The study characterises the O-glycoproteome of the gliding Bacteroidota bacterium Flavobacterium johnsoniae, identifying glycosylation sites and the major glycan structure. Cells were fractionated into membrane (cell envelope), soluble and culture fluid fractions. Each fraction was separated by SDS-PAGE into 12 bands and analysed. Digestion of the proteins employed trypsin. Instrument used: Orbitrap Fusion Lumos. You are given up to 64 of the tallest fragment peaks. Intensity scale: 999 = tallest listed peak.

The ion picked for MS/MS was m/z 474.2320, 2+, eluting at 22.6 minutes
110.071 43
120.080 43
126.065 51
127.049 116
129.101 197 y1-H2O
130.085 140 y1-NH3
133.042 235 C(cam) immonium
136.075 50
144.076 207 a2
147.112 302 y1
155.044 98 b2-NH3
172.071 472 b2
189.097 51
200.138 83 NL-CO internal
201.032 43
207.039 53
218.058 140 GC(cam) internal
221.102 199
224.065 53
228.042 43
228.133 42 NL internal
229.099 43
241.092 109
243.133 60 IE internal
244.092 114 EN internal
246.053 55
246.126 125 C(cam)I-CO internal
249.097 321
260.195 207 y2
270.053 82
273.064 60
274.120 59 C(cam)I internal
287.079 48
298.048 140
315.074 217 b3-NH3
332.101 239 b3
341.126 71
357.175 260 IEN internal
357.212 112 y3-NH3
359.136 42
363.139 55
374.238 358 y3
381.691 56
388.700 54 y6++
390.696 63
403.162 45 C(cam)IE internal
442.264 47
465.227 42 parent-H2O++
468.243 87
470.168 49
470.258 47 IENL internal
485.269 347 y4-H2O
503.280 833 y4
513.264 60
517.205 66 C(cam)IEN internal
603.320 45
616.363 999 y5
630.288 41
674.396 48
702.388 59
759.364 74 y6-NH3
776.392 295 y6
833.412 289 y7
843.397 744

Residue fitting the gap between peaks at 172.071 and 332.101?
Observed difference: 160.030. Matching residue: cysteine (C) with carbamidomethylation. Residue mass: 160.031.

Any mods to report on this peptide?
Yes, list carbamidomethylation on C3.

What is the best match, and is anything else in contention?
NGC(cam)IENLK [secure, 99%]

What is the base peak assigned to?
The m/z 616.363 peak is y5, meaning the last 5 residues (IENLK), charge 1+.

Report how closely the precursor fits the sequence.
Calc. m/z 474.2344, error -5.0 ppm.

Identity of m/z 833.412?
m/z 833.412: y7, the last 7 residues (GCIENLK), charge 1+.

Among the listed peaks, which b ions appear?
b2 and b3.